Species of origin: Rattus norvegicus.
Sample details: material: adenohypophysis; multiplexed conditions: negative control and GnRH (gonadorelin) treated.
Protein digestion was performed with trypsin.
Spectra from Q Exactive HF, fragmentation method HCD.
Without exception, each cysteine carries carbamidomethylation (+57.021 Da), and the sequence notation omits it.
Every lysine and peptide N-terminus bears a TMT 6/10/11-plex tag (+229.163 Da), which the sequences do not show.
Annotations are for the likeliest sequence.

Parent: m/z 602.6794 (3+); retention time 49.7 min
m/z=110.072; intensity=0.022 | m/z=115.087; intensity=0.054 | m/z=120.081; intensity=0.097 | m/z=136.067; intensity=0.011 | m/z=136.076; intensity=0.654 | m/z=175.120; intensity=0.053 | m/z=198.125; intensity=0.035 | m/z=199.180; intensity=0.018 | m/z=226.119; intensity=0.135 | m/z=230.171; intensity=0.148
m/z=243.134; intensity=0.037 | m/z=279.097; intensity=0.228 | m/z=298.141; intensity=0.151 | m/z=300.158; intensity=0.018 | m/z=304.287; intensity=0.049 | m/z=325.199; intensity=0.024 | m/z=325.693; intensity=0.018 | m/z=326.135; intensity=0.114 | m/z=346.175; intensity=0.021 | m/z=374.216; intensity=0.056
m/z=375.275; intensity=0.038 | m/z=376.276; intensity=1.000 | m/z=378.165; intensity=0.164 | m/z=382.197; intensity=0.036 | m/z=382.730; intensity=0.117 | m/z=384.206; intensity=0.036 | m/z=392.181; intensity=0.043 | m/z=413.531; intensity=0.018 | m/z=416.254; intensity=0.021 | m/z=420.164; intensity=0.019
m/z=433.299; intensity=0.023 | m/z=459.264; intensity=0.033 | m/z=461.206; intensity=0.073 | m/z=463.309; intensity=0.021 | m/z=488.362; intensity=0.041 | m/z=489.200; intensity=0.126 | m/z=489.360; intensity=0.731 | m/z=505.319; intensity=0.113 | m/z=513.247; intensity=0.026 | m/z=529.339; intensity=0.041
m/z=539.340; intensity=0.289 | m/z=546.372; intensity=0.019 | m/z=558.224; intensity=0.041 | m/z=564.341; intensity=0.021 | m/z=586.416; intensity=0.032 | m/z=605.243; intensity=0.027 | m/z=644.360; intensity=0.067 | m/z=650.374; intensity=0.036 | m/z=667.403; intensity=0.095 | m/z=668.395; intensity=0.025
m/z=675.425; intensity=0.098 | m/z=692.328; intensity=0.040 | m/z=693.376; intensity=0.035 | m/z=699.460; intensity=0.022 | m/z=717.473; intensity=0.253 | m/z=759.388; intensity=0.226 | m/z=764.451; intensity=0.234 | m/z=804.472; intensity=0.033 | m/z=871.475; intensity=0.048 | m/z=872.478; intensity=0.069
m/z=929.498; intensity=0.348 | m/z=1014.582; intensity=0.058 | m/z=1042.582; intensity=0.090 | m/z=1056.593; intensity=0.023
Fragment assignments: [(376.276, "y1 +K"), (539.340, "y2 +Y"), (667.403, "y3 +Q"), (764.451, "y4 +P"), (382.730, "y4++"), (416.254, "b1 +W"), (529.339, "b2 +L"), (644.360, "b3 +D"), (759.388, "b4 +D"), (872.478, "b5 +I"), (929.498, "b6 +G"), (1042.582, "b7 +L"), (650.374, "y3-NH3"), (325.693, "y3-NH3++"), (374.216, "y4-NH3++"), (459.264, "y6-NH3++"), (1014.582, "a7"), (198.125, "int(PQ-CO)"), (226.119, "int(PQ)"), (136.076, "Y immonium"), (230.171, "whole tag")]
Peptide candidates: {"WLDDIGLPQYK": "99%"}
Modifications: only the fixed ones
Elemental formula: C80[13C]8H134N16[15N]2O22
Monoisotopic mass: 1805.0129 Da
Matched intensity: 55%
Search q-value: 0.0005
Stretches of unproven order: none